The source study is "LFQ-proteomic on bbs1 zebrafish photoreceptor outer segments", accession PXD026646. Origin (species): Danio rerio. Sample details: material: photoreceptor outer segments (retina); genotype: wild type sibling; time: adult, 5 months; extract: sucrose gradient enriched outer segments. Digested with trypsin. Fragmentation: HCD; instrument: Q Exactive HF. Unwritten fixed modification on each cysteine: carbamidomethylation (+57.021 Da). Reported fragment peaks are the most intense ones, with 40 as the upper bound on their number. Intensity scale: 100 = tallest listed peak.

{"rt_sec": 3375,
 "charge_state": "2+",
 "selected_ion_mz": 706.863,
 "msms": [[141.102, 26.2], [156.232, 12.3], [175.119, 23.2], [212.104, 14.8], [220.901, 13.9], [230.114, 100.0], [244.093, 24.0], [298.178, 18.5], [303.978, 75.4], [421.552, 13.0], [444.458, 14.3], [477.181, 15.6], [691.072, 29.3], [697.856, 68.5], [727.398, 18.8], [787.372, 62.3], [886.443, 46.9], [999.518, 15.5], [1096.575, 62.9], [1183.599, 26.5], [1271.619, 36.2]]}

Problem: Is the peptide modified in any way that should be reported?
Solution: No, none.

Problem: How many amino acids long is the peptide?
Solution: 12 residues in total.

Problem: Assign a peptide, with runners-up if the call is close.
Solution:
* QTSPLVQYYSAR, 0.99

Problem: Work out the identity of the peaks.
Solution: 175.119 [y1], 212.104 [b2-H2O], 230.114 [b2], 298.178 [int. SPL], 697.856 [precursor-H2O++], 787.372 [y6], 886.443 [y7], 999.518 [y8], 1096.575 [y9], 1183.599 [y10]